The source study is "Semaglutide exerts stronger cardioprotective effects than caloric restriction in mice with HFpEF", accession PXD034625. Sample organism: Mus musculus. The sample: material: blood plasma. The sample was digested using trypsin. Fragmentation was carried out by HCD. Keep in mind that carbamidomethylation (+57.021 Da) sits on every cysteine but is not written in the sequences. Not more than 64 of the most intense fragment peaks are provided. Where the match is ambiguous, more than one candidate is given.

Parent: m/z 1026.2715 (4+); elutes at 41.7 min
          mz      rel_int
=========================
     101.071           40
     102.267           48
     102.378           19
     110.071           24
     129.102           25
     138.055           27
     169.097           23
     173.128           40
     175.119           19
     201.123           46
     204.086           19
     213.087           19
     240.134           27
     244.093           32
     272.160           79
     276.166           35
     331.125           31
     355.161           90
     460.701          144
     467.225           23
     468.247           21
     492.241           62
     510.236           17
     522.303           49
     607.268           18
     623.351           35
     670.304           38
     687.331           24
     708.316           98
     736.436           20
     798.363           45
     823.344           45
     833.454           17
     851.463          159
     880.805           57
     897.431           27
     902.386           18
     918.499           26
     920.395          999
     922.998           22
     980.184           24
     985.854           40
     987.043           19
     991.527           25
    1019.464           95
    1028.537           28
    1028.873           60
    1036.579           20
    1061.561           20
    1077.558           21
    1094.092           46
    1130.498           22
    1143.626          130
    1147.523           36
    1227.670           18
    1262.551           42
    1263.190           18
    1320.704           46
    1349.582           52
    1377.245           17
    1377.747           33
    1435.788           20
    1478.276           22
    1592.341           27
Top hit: TVAIHTLDPEKLGQGGVQKVDVPAADLSDQVPDTDSETR 0.99
PTMs: none
Formula: C174H285N49O65
Precursor error: +1.6 ppm
Intensity explained: 89%
Cleavages seen: 26 of 38
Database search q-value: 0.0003
Source protein: Complement C3 (C3, P01027)
Protein positions: 941-979
Neutral mass: 4101.057 Da
Residues whose order the peaks leave open: T1-V2, I4-H5, P9-E10, K11-Q18, P23-A24, S36-E37
Annotated peaks: 101.071 = imm(Q), 110.071 = imm(H), 169.097 = int. PA, 173.128 = a2, 175.119 = y1, 201.123 = b2, 213.087 = int. DP, 240.134 = int. PAA, 244.093 = int. DQ, 272.160 = b3, 276.166 = y2, 331.125 = int. SDQ, 355.161 = int. PAAD, 460.701 = y8 2+, 467.225 = int. HTLD, 468.247 = int. PAADL, 492.241 = y4, 510.236 = y9 2+, 522.303 = b5, 607.268 = y5, 623.351 = b6, 708.316 = y6, 736.436 = b7, 823.344 = y7, 833.454 = b8-H2O, 851.463 = b8, 880.805 = b26 3+, 902.386 = y8-H2O, 918.499 = b27 3+, 920.395 = y8, 922.998 = b18 2+, 985.854 = b29 3+, 987.043 = b19 2+, 1019.464 = y9, 1028.537 = b30 3+, 1028.873 = b30 3+ M+1, 1036.579 = b20 2+, 1061.561 = b31 3+, 1077.558 = b10, 1094.092 = b21 2+, 1130.498 = y10-NH3, 1143.626 = b22 2+, 1147.523 = y10, 1227.670 = b24 2+, 1262.551 = y11, 1263.190 = b25 2+, 1320.704 = b26 2+, 1349.582 = y12, 1377.245 = b27 2+, 1377.747 = b27 2+ M+1, 1478.276 = b29 2+